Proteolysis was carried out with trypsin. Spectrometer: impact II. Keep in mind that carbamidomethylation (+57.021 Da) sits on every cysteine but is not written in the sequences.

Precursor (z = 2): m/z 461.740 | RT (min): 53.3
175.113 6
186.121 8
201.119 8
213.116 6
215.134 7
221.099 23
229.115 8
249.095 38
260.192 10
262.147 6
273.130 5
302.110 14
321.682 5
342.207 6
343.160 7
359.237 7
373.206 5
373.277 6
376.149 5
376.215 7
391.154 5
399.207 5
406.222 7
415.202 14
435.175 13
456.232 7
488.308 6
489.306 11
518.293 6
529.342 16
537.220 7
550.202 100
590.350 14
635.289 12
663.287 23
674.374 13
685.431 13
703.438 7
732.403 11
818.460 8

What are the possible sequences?
(pyro)-QHWDLIK (99%)

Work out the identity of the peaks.
201.12 int. DL-CO, 221.10 a2, 229.12 int. DL, 249.10 b2, 260.19 y2, 302.11 int. WD, 373.28 y3, 406.22 y6(2+), 435.18 b3, 488.31 y4, 550.20 b4, 635.29 a5, 663.29 b5, 674.37 y5

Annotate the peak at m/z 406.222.
The ion y6(2+) accounts for m/z 406.222: the last 6 residues (HWDLIK), charge 2+.

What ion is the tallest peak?
The m/z 550.202 peak is b4, meaning the first 4 residues (QHWD), charge 1+.

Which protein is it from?
Tail tubular protein B (gp34, A9J7C0), residues 651 to 657.

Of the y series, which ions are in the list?
y2, y3, y4, y5 and y6.